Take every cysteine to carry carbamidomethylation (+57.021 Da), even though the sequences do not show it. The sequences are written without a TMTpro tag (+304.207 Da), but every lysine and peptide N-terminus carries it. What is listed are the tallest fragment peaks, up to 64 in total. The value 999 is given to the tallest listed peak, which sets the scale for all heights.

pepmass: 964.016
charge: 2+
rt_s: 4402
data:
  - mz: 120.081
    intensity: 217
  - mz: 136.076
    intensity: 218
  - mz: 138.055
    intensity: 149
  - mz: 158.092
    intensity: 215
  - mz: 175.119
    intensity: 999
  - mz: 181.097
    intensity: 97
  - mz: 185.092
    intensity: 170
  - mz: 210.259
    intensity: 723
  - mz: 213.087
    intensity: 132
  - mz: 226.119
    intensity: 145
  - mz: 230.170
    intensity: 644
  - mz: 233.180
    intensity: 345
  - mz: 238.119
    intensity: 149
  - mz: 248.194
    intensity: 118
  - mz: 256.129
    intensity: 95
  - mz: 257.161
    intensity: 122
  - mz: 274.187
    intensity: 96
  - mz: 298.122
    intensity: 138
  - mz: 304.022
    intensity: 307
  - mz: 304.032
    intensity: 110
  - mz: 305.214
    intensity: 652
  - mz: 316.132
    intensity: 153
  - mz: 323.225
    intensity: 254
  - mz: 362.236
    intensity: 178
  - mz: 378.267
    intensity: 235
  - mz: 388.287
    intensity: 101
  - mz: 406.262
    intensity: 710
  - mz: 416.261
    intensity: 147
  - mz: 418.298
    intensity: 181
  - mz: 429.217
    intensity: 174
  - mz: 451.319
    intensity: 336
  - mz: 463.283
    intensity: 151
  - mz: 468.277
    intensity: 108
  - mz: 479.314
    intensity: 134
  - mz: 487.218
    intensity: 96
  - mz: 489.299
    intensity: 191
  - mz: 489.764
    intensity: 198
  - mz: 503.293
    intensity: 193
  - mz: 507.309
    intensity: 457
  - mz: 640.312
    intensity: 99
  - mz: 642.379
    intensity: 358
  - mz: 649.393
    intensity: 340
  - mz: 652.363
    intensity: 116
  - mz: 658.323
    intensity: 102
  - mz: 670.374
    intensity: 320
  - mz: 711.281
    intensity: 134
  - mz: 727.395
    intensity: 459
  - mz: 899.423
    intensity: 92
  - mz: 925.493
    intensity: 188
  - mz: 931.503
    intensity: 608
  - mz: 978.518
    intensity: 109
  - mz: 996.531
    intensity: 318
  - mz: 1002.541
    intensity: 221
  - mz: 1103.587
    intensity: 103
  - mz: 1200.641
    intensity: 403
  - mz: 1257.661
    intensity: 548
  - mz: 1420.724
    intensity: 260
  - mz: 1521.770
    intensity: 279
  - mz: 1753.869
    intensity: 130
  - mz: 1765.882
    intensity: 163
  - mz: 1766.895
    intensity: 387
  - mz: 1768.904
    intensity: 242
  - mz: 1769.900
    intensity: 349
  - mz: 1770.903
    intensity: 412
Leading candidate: TTYGPTAPSMISAAVR (0.99)
Modifications: only the fixed ones; Calculated monoisotopic mass: 1926.0205 Da; Backbone bonds with an ion: 11 of 15
Assignments: 175.119 [y1]; 274.187 [y2]; 416.261 [y4]; 503.293 [y5]; 931.503 [y9]; 1002.541 [y10]; 1103.587 [y11]; 1200.641 [y12]; 1257.661 [y13]; 1420.724 [y14]; 1521.770 [y15]; 406.262 [b1]; 507.309 [b2]; 670.374 [b3]; 727.395 [b4]; 925.493 [b6]; 996.531 [b7]; 158.092 [y1-NH3]; 257.161 [y2-NH3]; 489.299 [b2-H2O]; 652.363 [b3-H2O]; 978.518 [b7-H2O]; 378.267 [a1]; 479.314 [a2]; 642.379 [a3]; 185.092 [int. PS]; 238.119 [int. GPT-H2O]; 256.129 [int. GPT]; 298.122 [int. PSM-H2O]; 316.132 [int. PSM]; 429.217 [int. PSMI]; 136.076 [imm Y]; 305.214 [cleaved tag]

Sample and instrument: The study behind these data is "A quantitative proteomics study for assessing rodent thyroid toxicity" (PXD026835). Source organism: Rattus norvegicus. Sample details: strain: Wistar (RjHan:WI), male; material: liver; fraction: 2. The sample was digested using trypsin. Spectra from Q Exactive HF, fragmentation method HCD.